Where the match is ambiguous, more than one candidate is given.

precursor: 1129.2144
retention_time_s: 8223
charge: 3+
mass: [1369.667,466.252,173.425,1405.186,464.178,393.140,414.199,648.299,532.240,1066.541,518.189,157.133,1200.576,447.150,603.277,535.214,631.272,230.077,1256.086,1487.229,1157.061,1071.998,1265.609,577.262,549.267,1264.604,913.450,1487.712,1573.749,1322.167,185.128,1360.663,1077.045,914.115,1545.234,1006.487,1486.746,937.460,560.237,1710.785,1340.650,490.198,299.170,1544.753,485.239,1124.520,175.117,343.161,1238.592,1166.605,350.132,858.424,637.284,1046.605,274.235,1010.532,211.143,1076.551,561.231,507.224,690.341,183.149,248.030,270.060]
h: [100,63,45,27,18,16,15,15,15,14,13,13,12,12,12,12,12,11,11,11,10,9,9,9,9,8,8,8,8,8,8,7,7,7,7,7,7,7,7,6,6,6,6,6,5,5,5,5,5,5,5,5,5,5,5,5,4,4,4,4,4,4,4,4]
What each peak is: 175.117 (y1), 466.252 (y4), 1066.541 (y9), 1238.592 (y11), 1573.749 (y14), 1710.785 (y15), 1006.487 (y18(2+)), 1071.998 (y19(2+)), 1157.061 (y21(2+)), 1200.576 (y22(2+)), 1264.604 (y23(2+)), 1369.667 (y25(2+)), 1405.186 (y26(2+)), 1486.746 (y27(2+)), 185.128 (b2), 299.170 (b3), 414.199 (b4), 577.262 (b5), 648.299 (b6), 858.424 (b8), 1256.086 (y23-NH3(2+)), 1360.663 (y25-H2O(2+)), 560.237 (b5-NH3), 631.272 (b6-NH3), 1544.753 (b15-H2O), 157.133 (a2), 549.267 (a5), 183.149 (internal PI-CO), 211.143 (internal PI), 230.077 (internal ND), 343.161 (internal LND), 350.132 (internal DYA), 393.140 (internal NDY), 464.178 (internal NDYA)
Peptide candidates:
#1 ALNDYAPIQSGIMSTIHAYTGDQMILDGPHR, 99%
Mods: none | Chemical formula: C147H229N41O47S2 | Calculated mass: 3384.6231 Da | Mass error: -0.5 ppm | Cleavages seen: 16 of 30 | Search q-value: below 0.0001 | Order not shown by the fragments: A1-L2, P7-I8, G11-I12, S14-I16, A18-T20, G21-D22, Q23-D27, G28-H30

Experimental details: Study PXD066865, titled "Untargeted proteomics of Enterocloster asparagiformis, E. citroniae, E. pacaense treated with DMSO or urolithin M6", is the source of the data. Digest: trypsin. Source instrument: Orbitrap Fusion.